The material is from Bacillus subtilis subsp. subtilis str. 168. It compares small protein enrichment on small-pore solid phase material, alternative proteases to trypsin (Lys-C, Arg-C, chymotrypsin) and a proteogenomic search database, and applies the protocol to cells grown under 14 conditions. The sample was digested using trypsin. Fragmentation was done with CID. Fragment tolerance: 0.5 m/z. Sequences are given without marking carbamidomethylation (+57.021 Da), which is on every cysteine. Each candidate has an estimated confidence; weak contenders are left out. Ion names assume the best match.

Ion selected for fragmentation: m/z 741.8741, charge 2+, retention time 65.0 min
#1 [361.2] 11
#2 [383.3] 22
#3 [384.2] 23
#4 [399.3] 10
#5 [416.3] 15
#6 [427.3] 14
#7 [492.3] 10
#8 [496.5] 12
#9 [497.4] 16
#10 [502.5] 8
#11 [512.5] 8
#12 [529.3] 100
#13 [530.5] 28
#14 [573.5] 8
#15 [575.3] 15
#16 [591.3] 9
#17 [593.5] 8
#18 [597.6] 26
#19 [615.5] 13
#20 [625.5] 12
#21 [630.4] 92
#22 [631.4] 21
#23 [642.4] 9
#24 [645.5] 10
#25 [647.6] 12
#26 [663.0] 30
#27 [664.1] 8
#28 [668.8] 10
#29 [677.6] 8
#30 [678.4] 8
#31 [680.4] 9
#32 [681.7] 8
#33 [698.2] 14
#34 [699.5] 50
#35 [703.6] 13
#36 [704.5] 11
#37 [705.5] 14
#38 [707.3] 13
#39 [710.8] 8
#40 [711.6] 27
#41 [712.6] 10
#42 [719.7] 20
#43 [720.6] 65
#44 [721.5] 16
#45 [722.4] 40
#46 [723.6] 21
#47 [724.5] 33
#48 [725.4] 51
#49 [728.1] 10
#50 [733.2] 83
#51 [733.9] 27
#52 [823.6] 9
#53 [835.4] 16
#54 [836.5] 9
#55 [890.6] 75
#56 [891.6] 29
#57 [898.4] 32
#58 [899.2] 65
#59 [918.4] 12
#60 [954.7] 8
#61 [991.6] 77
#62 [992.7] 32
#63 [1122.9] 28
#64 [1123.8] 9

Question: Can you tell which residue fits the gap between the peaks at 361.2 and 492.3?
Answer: Observed 131.1, residue mass 131.0, matched to methionine (M).

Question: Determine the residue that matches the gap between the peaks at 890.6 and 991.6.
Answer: With a residue mass of 101.0, threonine (T) matches the gap of 101.0.

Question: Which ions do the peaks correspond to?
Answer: 529.3 y4, 630.4 y5 +T, 890.6 y7 +FI, 991.6 y8 +T, 496.5 y8²⁺, 597.6 y10²⁺ +AM, 663.0 y11²⁺ +M, 361.2 b4, 492.3 b5 +M, 954.7 b9, 575.3 b6-H2O, 722.4 b7-H2O, 835.4 b8-H2O, 733.2 prec-H2O²⁺, 530.5 y4 M+1, 631.4 y5 M+1, 723.6 b7-H2O M+1, 836.5 b8-H2O M+1, 891.6 y7 M+1, 992.7 y8 M+1

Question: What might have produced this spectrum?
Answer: TGMAMTFITPREK, very strong

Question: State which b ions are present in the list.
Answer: b4, b5 and b9.

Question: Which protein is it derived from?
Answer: DEAD-box ATP-dependent RNA helicase CshA (cshA, P96614), residues 338 to 350.